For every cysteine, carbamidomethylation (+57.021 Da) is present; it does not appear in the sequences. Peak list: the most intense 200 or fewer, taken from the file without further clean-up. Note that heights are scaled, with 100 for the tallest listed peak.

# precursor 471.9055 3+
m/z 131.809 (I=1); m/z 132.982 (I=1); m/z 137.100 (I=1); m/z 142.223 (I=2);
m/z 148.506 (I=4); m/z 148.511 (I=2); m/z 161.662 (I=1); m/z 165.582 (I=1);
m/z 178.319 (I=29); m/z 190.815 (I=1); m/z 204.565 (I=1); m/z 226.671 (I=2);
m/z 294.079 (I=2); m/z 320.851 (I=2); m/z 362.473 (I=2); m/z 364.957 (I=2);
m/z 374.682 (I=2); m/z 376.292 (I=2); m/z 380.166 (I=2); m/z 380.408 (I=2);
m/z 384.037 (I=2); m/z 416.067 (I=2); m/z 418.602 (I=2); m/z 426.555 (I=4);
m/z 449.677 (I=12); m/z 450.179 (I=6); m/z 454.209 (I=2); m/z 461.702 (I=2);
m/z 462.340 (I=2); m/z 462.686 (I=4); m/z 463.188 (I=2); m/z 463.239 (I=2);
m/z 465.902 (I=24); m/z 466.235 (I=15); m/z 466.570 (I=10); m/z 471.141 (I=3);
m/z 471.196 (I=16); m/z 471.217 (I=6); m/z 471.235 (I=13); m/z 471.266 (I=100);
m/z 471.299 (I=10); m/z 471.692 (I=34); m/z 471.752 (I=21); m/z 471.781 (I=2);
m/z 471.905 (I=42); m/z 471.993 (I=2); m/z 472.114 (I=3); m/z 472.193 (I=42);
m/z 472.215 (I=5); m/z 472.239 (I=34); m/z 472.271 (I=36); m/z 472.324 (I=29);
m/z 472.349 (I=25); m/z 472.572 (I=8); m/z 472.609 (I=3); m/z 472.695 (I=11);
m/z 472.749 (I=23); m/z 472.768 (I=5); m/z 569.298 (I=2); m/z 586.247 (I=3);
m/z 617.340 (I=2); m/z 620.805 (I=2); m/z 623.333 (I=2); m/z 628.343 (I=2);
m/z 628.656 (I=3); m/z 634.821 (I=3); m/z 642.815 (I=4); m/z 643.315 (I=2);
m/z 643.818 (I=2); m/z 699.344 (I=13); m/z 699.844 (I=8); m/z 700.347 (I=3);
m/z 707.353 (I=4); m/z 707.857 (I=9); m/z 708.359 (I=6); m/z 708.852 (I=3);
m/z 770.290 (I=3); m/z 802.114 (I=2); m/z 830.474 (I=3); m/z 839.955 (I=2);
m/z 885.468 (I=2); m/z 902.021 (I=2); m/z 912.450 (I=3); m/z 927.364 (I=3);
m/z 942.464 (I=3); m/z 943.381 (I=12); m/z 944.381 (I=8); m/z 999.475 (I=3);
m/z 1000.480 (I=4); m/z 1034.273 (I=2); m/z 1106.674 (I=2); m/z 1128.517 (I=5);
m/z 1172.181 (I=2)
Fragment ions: 465.902 (p-H2O^3+) | 466.235 (p-H2O^3+ isotope) | 466.570 (p-H2O^3+ 2nd isotope) | 471.905 (p^3+) | 569.298 (y9^2+) | 586.247 (c4) | 634.821 (z10^2+) | 642.815 (c10^2+) | 643.315 (c10^2+ isotope) | 643.818 (c10^2+ 2nd isotope) | 707.353 (p^2+) | 830.474 (z7+H) | 912.450 (c7) | 999.475 (c8) | 1000.480 (c8 isotope) | 1128.517 (c9)
Rank 1: EFYEKPTSERK [99%]
Mods: none; Chemical formula: C63H96N16O21; Theoretical neutral mass: 1412.6936 Da; Precursor error: +0.8 ppm; Explained intensity: 17%; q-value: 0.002; Residues whose order the peaks leave open: Y3-E4, K5-T7

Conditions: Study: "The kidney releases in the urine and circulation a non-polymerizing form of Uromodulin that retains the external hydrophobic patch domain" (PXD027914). Recorded for this sample: organism: Homo sapiens; method: Orbitrap Fusion Lumos, trypsin digest, EThcD. enzyme=trypsin. Fragmented by EThcD.